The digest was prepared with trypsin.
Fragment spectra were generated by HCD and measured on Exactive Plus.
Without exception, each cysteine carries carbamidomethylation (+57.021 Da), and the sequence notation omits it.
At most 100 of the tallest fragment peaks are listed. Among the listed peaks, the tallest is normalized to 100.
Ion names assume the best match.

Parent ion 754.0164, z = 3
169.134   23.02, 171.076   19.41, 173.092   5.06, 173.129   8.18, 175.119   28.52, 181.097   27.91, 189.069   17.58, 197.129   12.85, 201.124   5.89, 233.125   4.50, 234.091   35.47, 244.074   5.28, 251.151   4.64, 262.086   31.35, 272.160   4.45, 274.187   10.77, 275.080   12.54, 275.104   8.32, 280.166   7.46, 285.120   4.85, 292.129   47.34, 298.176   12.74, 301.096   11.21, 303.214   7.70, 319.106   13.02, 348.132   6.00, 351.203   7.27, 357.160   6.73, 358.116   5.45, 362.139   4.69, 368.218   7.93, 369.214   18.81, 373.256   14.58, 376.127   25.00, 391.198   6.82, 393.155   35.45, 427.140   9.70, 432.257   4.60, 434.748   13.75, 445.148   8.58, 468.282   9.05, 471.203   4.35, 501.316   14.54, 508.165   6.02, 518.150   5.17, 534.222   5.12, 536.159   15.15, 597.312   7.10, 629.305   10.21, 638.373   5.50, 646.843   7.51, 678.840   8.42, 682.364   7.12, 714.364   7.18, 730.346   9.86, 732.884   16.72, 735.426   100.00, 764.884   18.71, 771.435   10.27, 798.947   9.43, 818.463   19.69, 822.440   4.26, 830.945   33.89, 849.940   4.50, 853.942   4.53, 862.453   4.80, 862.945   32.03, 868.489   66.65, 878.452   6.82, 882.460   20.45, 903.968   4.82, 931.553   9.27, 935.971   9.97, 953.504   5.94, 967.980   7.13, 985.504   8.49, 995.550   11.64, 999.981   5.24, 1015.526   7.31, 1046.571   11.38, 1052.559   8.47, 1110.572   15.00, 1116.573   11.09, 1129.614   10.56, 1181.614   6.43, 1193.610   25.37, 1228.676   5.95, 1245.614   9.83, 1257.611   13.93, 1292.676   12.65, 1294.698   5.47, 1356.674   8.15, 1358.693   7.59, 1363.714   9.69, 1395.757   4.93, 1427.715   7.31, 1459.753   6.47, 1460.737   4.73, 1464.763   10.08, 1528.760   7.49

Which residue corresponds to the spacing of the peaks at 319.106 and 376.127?
Measured gap 57.021 versus residue mass 57.021: a match to glycine (G).

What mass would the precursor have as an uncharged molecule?
2259.027 Da. Working: subtract the proton mass 1.00728 from the m/z, then multiply by 3.

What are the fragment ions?
175.119: y1 +R; 274.187: y2 +V; 373.256: y3 +V; 501.316: y4 +Q; 638.373: y5 +H; 735.426: y6 +P; 368.218: y6^2; 882.460: y7 +M[Oxidation]; 995.550: y8 +L; 1110.572: y9 +D; 1257.611: y10 +M[Oxidation]; 629.305: y10^2; 1356.674: y11 +V; 678.840: y11^2; 1427.715: y12 +A; 714.364: y12^2; 1528.760: y13 +T; 764.884: y13^2; 862.945: y15^2 +PV; 999.981: y18^2 +GGC; 262.086: b2 +CT; 319.106: b3 +G; 376.127: b4 +G; 536.159: b5 +C; 818.463: y7-CH4SO; 931.553: y8-CH4SO; 1046.571: y9-CH4SO; 1193.610: y10-CH4SO; 597.312: y10-CH4SO^2; 1292.676: y11-CH4SO; 646.843: y11-CH4SO^2; 1363.714: y12-CH4SO; 682.364: y12-CH4SO^2; 1464.763: y13-CH4SO; 732.884: y13-CH4SO^2; 830.945: y15-CH4SO^2; 853.942: y15-H2O^2; 967.980: y18-CH4SO^2; 244.074: b2-H2O; 301.096: b3-H2O; 358.116: b4-H2O; 518.150: b5-H2O; 234.091: a2; 348.132: a4; 508.165: a5; 272.160: int(VTA); 275.080: int(GGC); 280.166: int(PVT-H2O); 298.176: int(PVT); 357.160: int(CPV); 362.139: int(VM[Oxidation]D); 369.214: int(PVTA); 468.282: int(PVTAV)

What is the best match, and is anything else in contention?
CTGGCPVTAVM[Oxidation]DLM[Oxidation]PHQVVR
Conf.: 0.99
Close rivals: n/a